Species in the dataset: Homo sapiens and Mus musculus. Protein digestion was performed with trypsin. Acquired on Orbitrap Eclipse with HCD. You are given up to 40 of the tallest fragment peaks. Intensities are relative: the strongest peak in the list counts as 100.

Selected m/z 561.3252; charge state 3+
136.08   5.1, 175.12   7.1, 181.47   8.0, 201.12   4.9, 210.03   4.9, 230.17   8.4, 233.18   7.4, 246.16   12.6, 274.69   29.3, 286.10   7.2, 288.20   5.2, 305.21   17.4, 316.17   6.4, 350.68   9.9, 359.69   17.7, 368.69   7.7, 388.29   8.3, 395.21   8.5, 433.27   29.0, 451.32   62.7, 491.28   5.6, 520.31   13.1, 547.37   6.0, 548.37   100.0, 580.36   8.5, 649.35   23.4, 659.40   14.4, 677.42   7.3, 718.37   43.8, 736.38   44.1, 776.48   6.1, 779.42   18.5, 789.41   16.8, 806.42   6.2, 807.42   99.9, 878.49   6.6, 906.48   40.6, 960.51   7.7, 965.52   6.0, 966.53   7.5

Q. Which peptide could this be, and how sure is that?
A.
1. (tmtpro)-QSESAVVEPK(tmtpro) | 99%

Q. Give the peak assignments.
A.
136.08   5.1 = none, 175.12   7.1 = none, 181.47   8.0 = none, 201.12   4.9 = none, 210.03   4.9 = none, 230.17   8.4 = none, 233.18   7.4 = none, 246.16   12.6 = none, 274.69   29.3 = y2^2, 286.10   7.2 = none, 288.20   5.2 = none, 305.21   17.4 = cleaved tag, 316.17   6.4 = none, 350.68   9.9 = none, 359.69   17.7 = none, 368.69   7.7 = none, 388.29   8.3 = none, 395.21   8.5 = none, 433.27   29.0 = b1, 451.32   62.7 = y1, 491.28   5.6 = none, 520.31   13.1 = b2, 547.37   6.0 = none, 548.37   100.0 = y2, 580.36   8.5 = none, 649.35   23.4 = b3, 659.40   14.4 = y3-H2O, 677.42   7.3 = y3, 718.37   43.8 = b4-H2O, 736.38   44.1 = b4, 776.48   6.1 = y4, 779.42   18.5 = a5, 789.41   16.8 = b5-H2O, 806.42   6.2 = none, 807.42   99.9 = b5, 878.49   6.6 = a6, 906.48   40.6 = b6, 960.51   7.7 = none, 965.52   6.0 = none, 966.53   7.5 = none

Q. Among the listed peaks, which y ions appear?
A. y1, y2, y3 and y4.

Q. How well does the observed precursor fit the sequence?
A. Using the theoretical m/z of 561.3254, one obtains an error of -0.3 ppm.

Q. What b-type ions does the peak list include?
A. b1, b2, b3, b4, b5 and b6.